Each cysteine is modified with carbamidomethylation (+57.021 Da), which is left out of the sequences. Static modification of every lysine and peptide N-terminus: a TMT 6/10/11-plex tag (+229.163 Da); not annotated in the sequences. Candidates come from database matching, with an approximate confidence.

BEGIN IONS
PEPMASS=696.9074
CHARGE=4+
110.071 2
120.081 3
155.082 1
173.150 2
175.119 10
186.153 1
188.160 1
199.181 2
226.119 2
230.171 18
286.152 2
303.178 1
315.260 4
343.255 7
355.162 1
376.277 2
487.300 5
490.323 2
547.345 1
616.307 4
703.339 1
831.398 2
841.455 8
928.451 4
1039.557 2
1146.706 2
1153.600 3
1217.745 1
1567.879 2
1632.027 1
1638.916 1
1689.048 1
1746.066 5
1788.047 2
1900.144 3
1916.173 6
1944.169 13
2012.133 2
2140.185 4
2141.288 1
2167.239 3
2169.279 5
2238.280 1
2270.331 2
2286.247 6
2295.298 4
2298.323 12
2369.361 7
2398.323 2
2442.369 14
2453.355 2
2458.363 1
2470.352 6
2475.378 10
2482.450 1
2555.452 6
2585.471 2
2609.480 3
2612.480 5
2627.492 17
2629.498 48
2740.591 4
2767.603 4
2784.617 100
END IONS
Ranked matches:
  LFGAGGGKAGKGGPTPQEAIQR, 99%
Modifications: only the fixed ones | Elemental formula: C115[13C]12H209N32[15N]3O34 | Explained intensity: 63% | Cleavages seen: 15 of 21 | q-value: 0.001 | Protein match: Charged multivesicular body protein 4b (CHMP4B, Q9H444) | Position in protein: 7-28 | Precursor neutral mass: 2783.600 Da | Stretches of unproven order: G5-K8, G10-K11, P14-T15, P16-Q17
Fragment matches: {"120.081": "imm. F", "175.119": "y1+", "230.171": "intact tag", "286.152": "y2-NH3+", "303.178": "y2+", "315.260": "a1+", "343.255": "b1+", "355.162": "int PQE", "487.300": "y4+", "490.323": "b2+", "547.345": "b3+", "841.455": "y7+", "1039.557": "y9+", "1146.706": "b8+", "1153.600": "y11+", "1217.745": "b9+", "1567.879": "y13+", "1632.027": "b11+", "1638.916": "y14+", "1689.048": "b12+", "1746.066": "b13+", "1916.173": "a15+", "1944.169": "b15+", "2141.288": "a17+", "2167.239": "y18+", "2169.279": "b17+", "2238.280": "y19+", "2270.331": "a18+", "2295.298": "y20+", "2298.323": "b18+", "2369.361": "b19+", "2442.369": "y21+", "2482.450": "b20+", "2784.617": "p+"}

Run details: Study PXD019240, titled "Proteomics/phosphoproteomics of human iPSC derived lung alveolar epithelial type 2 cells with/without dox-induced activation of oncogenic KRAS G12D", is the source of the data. Derived from Homo sapiens. Conditions of this sample: strain: iPSC line with NKX2-1 GFP and SFTPC tdTomato reporters; material: iPSC-derived alveolar epithelial type 2 cells; genotype: doxycycline-inducible KRAS G12D in AAVS1; extract: whole proteome; tmt mix: doxycycline vs vehicle. Proteolytic enzyme: trypsin. Measured on Q Exactive HF-X. Processing: isotope clusters collapsed and converted to charge 1; other peaks left as measured.